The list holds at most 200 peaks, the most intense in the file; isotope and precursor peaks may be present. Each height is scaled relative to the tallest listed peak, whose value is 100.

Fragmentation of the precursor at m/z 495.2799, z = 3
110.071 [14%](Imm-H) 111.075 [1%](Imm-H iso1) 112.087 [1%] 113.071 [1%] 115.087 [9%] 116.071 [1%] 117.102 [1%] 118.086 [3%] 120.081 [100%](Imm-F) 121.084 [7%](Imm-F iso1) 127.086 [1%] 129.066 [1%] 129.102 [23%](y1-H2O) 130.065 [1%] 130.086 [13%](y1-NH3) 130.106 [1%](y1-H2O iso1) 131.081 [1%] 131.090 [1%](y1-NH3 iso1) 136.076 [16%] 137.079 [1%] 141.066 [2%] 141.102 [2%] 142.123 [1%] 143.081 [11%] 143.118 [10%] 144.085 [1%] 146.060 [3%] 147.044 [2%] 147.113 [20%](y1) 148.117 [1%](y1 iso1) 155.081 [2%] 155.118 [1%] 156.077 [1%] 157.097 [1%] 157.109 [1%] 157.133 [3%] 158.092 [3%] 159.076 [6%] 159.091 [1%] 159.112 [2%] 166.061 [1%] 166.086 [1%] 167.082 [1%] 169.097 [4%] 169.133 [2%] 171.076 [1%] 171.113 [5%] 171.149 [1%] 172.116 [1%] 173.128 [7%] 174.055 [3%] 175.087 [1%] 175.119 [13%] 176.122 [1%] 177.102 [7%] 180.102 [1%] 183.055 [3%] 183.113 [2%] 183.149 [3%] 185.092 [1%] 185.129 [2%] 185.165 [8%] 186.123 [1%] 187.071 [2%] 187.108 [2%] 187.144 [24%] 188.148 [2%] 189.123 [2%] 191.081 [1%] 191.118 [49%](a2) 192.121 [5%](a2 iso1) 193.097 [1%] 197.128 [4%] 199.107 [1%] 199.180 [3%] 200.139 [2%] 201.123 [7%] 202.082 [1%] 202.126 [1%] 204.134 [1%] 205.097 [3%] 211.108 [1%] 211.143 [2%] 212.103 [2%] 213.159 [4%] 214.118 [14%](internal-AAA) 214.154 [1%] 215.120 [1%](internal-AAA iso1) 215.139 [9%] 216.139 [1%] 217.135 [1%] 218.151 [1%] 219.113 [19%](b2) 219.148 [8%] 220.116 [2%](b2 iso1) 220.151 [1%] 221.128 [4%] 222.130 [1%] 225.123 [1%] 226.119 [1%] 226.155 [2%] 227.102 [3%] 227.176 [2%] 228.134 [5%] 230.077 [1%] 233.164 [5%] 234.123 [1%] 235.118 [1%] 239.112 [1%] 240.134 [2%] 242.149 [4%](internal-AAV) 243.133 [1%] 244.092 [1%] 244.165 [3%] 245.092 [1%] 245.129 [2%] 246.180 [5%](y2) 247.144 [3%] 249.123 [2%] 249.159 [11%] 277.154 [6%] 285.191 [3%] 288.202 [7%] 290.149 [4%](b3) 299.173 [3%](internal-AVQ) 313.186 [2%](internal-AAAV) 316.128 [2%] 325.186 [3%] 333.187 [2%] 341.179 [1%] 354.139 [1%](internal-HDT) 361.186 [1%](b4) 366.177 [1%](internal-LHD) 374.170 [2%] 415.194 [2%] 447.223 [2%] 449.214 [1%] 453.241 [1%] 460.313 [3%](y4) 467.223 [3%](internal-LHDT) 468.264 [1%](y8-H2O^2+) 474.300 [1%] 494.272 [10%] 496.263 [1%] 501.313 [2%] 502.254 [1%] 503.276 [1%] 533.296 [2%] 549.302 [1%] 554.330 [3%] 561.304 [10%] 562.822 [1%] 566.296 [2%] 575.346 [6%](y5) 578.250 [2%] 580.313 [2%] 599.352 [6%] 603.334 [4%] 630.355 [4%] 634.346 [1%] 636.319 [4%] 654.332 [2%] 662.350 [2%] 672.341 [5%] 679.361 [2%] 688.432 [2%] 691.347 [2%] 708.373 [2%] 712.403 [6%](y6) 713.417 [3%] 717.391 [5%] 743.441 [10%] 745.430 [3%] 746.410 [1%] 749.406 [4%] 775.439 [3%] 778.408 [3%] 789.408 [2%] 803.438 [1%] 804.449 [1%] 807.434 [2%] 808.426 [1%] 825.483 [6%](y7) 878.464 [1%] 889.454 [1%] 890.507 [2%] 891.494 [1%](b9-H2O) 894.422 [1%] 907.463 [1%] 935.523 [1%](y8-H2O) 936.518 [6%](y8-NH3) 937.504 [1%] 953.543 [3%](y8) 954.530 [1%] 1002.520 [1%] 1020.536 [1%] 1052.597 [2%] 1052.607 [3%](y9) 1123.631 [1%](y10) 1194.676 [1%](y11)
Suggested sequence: AFAAAVQLHDTLVK
Probability correct: 0.99
Chemical formula: C68H110N18O19
Theoretical neutral mass: 1482.8195 Da
Explained intensity: 42%
Backbone bonds with an ion: 11 of 13
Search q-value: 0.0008
Neutral mass: 1482.818 Da
Order taken from the database: A1-F2, T11-L12

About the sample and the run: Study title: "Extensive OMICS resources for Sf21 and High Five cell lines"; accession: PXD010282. Species in the dataset: Spodoptera frugiperda and Trichoplusia ni. Sample details: strain: Sf21; material: cells; extract: tryptic peptides, high pH reversed-phase prefractionated; method: MaxQuant Andromeda peak list, HCD FTMS. The proteins underwent trypsin digestion. Processing: isotope clusters collapsed and converted to charge 1; other peaks left as measured.